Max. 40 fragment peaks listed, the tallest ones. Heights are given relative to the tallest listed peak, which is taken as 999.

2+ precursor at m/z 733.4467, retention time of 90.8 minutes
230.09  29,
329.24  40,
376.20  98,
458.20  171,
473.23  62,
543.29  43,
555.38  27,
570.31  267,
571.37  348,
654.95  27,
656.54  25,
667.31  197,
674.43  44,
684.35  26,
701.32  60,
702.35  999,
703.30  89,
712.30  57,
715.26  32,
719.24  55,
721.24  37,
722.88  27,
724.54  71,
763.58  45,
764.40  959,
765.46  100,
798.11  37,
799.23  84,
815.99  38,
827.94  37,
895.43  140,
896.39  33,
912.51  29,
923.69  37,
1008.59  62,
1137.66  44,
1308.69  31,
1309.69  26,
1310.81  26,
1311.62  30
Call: [TMT6plex]-VEIMPPPPK[TMT6plex] [99%]
Modified residues: a TMT 6/10/11-plex tag on the N-terminus and a TMT 6/10/11-plex tag on K9; Formula: C63[13C]8H118N12[15N]2O16S; Theoretical neutral mass: 1464.8780 Da; Precursor error: +0.6 ppm; Share of listed intensity explained: 84%; Organism: Homo sapiens; Neutral mass: 1464.879 Da; Residues the ladder does not order: none
Ions assigned: 329.24 is b1, 376.20 is y1, 458.20 is b2, 473.23 is y2, 543.29 is a3, 570.31 is y3, 571.37 is b3, 667.31 is y4, 674.43 is a4, 684.35 is b4-H2O, 702.35 is b4, 703.30 is b4 13C, 724.54 is p-H2O²⁺, 764.40 is y5, 765.46 is y5 13C, 799.23 is b5, 895.43 is y6, 1008.59 is y7, 1137.66 is y8

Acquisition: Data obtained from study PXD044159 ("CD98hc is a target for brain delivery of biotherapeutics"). The sample was sourced from Homo sapiens. Protease for the digest: trypsin. The instrument was Orbitrap Fusion, and the fragmentation method was CID. Expect fragment mass errors of up to 0.5 m/z.